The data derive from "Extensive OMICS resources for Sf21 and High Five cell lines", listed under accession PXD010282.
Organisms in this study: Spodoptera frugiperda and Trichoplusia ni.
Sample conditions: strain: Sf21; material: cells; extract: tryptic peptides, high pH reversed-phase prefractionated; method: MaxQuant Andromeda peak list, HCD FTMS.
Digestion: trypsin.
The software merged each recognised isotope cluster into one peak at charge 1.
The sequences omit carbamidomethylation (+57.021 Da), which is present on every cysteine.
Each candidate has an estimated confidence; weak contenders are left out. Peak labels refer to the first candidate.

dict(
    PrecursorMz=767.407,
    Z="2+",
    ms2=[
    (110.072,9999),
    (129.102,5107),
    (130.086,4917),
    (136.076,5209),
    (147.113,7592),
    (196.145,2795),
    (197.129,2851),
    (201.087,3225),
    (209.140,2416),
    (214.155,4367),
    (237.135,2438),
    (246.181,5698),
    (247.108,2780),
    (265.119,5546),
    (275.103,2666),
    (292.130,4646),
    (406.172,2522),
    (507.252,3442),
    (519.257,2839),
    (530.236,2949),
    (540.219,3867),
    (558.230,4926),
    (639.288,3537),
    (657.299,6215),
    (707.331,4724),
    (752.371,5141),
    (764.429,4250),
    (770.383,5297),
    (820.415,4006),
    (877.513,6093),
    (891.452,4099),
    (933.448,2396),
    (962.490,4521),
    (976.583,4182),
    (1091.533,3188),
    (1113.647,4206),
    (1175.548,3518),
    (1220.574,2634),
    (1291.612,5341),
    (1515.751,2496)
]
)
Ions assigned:
147.113  y1 +K
246.181  y2 +V
764.429  y6
877.513  y7 +I
976.583  y8 +V
1113.647  y9 +H
558.230  b4
657.299  b5 +V
770.383  b6 +I
933.448  b7 +Y
1175.548  b9 +QN
129.102  y1-H2O
130.086  y1-NH3
275.103  b2-H2O
540.219  b4-H2O
639.288  b5-H2O
752.371  b6-H2O
265.119  a2
530.236  a4
209.140  internal-HV-CO
237.135  internal-HV
292.130  internal-YQ
406.172  internal-YQN
519.257  internal-IYQN
110.072  imm. H
136.076  imm. Y
Call: EYQHVIYQNIVK 99%
Modified residues: none | Elemental formula: C71H108N18O20 | Calculated monoisotopic mass: 1532.7987 Da | Share of listed intensity explained: 70% | Bond coverage: 8 of 11 | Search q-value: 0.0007 | Measured neutral mass: 1532.799 Da